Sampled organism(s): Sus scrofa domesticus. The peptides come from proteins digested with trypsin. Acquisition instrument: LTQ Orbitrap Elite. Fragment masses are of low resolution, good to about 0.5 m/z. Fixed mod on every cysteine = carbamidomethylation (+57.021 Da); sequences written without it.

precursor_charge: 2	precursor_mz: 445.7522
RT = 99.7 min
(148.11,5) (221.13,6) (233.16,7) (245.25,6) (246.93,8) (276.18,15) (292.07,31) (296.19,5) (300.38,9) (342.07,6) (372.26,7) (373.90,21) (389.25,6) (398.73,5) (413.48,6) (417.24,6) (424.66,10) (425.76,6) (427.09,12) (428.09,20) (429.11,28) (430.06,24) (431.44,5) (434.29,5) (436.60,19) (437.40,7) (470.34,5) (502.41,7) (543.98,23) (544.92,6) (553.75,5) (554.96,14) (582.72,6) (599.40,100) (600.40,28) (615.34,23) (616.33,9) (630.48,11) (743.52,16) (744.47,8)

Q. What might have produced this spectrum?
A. SGFPLLKE 99%

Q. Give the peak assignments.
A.
148.11 y1
276.18 y2
292.07 b3
300.38 y5++
373.90 y6++
436.60 parent-H2O++
599.40 y5
600.40 y5 13C
615.34 b6
616.33 b6 13C
743.52 b7
744.47 b7 13C

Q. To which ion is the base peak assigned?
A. m/z 599.40 is identified as y5, representing the last 5 residues (PLLKE), charge 1+.

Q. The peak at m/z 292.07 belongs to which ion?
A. m/z 292.07, ion b3, the first 3 residues (SGF), charge 1+.

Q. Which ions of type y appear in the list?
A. y1, y2, y5 and y6.

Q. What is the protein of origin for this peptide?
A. Collagen alpha-3(VI) chain (COL6A3, A0A8D0XST9), residues 1041 to 1048; it is shared, with other genes numbering 97.